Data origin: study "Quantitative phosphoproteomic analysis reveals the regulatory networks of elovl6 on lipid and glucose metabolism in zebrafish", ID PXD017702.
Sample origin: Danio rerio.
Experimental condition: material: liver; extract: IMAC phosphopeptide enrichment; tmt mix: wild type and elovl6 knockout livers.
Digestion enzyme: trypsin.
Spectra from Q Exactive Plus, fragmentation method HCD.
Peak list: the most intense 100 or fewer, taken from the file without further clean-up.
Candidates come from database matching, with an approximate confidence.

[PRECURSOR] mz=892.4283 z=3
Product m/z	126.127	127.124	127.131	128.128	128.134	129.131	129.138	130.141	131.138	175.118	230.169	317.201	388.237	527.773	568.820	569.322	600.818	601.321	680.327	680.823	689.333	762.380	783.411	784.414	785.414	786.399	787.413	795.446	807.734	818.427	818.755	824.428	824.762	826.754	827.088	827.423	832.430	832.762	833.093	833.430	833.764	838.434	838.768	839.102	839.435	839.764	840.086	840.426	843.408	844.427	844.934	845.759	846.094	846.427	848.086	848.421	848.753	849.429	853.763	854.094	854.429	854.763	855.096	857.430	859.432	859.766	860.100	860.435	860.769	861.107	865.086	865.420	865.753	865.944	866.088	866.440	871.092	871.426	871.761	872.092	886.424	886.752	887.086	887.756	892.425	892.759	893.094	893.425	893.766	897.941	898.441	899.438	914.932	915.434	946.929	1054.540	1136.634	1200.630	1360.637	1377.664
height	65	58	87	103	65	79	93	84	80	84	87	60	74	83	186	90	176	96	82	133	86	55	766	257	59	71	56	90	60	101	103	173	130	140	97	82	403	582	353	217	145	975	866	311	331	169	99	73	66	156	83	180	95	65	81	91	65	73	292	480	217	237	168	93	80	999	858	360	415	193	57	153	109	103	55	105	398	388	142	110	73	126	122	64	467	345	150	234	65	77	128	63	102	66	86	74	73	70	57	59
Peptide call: (+229.16)-SAPS(+79.97)GPM(+15.99)GRPSRDRDPYGPPPR
Posterior probability: 0.60
Alternative assignments: (+229.16)-SAPSGPM(+15.99)GRPS(+79.97)RDRDPYGPPPR, 0.25
These differ only in where the modification sits.
Source protein: RNA-binding motif protein, X chromosome (rbmx, Q7ZWA3) | Species: Danio rerio
Annotated peaks under the best match:
126.13,tag reporter
127.12,tag reporter
127.13,tag reporter
128.13,tag reporter
128.13,tag reporter
129.13,tag reporter
129.14,tag reporter
130.14,tag reporter
131.14,tag reporter
175.12,y1
230.17,tag ion
317.20,b1
388.24,b2
527.77,y9²⁺
762.38,b13-H3PO4²⁺
783.41,y7
784.41,y7 13C
785.41,y7 13C2
824.43,y14-H2O²⁺
859.77,precursor-H3PO4³⁺
860.10,precursor-H3PO4³⁺ 13C
860.44,precursor-H3PO4³⁺ 13C2
860.77,precursor-H3PO4³⁺ 13C3
871.09,precursor-CH4SO³⁺
871.43,precursor-CH4SO³⁺ 13C
871.76,precursor-CH4SO³⁺ 13C2
872.09,precursor-CH4SO³⁺ 13C3
886.42,precursor-H2O³⁺
886.75,precursor-H2O³⁺ 13C
887.09,precursor-H2O³⁺ 13C2
892.43,precursor³⁺
892.76,precursor³⁺ 13C
893.09,precursor³⁺ 13C2
893.43,precursor³⁺ 13C3
897.94,b15-H3PO4²⁺
898.44,y8
899.44,y8 13C
946.93,b15²⁺
1054.54,y9